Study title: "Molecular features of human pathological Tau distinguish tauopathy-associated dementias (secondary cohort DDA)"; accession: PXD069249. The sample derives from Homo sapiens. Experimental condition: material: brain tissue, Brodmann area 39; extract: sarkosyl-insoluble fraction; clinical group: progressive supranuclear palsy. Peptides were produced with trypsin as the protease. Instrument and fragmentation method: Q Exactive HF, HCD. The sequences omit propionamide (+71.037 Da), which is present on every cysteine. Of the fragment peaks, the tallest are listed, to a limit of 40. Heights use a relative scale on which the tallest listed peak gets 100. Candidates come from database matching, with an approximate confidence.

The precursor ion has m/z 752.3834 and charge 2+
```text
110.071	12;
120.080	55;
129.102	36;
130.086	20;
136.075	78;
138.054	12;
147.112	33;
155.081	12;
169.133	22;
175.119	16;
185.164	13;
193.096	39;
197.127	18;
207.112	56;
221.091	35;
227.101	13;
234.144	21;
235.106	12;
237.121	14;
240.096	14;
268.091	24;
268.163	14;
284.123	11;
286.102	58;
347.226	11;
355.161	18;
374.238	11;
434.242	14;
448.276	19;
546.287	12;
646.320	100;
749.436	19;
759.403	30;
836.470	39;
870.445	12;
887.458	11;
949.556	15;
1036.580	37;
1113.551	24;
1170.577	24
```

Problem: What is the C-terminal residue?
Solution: K, that is, lysine.

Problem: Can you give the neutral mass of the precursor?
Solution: The calculation (m/z − 1.00728) × 2 returns 1502.752 Da.

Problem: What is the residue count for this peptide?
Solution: 13 residues long.

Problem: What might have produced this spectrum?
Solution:
1. GYLGPEQLPDCLK	very high

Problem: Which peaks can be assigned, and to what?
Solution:
y1 147.112
y3 434.242
y5 646.320
y6 759.403
y7 887.458
y9 1113.551
y10 1170.577
b2 221.091
y1-H2O 129.102
y1-NH3 130.086
a2 193.096
int(GP) 155.081
int(PE) 227.101
int(LGP) 268.163
int(GPE) 284.123
int(PEQ) 355.161
immonium Y 136.075
Likely co-fragmented peptide: DSTYSLSSTLTLSK [z=2] - y2 234.144, y3 347.226, y4 448.276, y7 749.436, y8 836.470, y9 949.556, y10 1036.580